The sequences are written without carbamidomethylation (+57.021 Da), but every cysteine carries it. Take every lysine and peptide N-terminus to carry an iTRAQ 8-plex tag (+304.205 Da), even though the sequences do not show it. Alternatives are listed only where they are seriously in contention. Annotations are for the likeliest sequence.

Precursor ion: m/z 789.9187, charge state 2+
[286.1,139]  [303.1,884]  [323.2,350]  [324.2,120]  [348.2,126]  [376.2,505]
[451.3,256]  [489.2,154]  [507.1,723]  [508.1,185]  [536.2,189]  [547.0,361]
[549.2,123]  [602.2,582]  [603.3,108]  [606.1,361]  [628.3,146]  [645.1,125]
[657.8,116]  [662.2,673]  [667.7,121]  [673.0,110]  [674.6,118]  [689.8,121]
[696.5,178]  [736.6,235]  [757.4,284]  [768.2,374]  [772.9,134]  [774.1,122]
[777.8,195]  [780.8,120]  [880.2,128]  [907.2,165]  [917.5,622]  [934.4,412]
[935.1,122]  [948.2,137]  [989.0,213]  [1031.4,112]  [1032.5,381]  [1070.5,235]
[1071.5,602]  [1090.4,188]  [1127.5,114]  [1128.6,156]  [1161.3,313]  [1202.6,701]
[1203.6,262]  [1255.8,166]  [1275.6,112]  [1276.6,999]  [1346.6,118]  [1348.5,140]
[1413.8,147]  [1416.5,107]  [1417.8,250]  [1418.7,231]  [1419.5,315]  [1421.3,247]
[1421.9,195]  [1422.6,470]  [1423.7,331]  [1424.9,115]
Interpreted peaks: y2 = 303.1, y4 = 547.0, y5 = 662.2, y9 = 1090.4, b1 = 376.2, b2 = 489.2, b6 = 917.5, b7 = 1032.5, b9 = 1276.6, y2-17 = 286.1, y5-17 = 645.1, a1 = 348.2, y10^2+ or b3 = 602.2, precursor-18^2+ = 780.8
Leading candidate: AILSLDDEDQR - 0.99
Chemical formula: C59[13C]7H111N18[15N]O25
Monoisotopic mass: 1577.8204 Da
Precursor mass error: +1.6 ppm
Intensity explained: 34%
Cleavages seen: 5 of 10
Protein: eIF-2-alpha kinase activator GCN1 (GCN1, P33892)
Taxon: Saccharomyces cerevisiae
Termini: one end was not made by the enzyme
Order not shown by the fragments: L3-D6, E8-D9, Q10-R11

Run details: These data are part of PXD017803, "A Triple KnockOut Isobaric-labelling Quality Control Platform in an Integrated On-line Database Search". Sample: Saccharomyces cerevisiae. The study presents a quality control platform for isobaric-tag (TMTpro) quantification built on a Triple Knock-Out yeast digest standard, in which knockout channels reveal ratio compression from ion interference. Labelled standard digests are acquired with different acquisition methods to compare interference and instrument performance. Cleaved with trypsin. Fragmentation mode: CID. Fragment masses are of low resolution, good to about 0.5 m/z.